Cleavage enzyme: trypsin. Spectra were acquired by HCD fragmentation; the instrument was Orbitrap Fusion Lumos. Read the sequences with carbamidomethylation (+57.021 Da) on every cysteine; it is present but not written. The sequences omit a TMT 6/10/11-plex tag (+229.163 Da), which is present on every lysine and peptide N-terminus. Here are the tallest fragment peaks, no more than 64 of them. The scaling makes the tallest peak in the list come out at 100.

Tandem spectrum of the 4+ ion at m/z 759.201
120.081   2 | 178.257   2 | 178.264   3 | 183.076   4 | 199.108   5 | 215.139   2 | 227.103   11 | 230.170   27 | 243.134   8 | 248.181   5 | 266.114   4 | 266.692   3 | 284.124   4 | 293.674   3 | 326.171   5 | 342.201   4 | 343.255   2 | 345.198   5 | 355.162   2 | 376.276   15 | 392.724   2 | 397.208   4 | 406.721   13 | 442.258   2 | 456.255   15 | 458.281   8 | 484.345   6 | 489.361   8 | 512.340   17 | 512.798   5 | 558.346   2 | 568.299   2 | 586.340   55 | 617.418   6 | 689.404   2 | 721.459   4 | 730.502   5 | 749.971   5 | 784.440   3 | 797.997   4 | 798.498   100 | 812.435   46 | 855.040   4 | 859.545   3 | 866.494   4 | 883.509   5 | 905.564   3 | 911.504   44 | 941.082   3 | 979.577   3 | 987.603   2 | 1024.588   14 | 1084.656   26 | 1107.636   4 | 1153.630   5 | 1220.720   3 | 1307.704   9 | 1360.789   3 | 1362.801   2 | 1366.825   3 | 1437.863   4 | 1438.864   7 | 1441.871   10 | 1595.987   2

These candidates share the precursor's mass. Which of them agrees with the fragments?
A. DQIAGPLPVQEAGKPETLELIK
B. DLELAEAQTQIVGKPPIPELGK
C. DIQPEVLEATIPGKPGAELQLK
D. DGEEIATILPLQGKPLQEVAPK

DIQPEVLEATIPGKPGAELQLK (C). Matched b and y ions: 4 for A, 3 for B, 21 for C and 2 for D.

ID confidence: 99%
Ion assignments: 376.276 [y1], 489.361 [y2], 617.418 [y3], 730.502 [y4], 859.545 [y5], 987.603 [y7], 1084.656 [y8], 721.459 [y9++], 749.971 [y10++], 1595.987 [y11], 798.498 [y11++], 855.040 [y12++], 905.564 [y13++], 941.082 [y14++], 345.198 [b1], 458.281 [b2], 586.340 [b3], 812.435 [b5], 911.504 [b6], 1024.588 [b7], 1153.630 [b8], 1307.704 [b10-H2O], 558.346 [a3], 784.440 [a5], 883.509 [a6], 199.108 [internal PE-CO], 215.139 [internal TI], 227.103 [internal PE], 243.134 [internal LE], 326.171 [internal PEV], 342.201 [internal EVL], 355.162 [internal QPE], 512.340 [internal PGK], 568.299 [internal PEVLE], 230.170 [intact tag]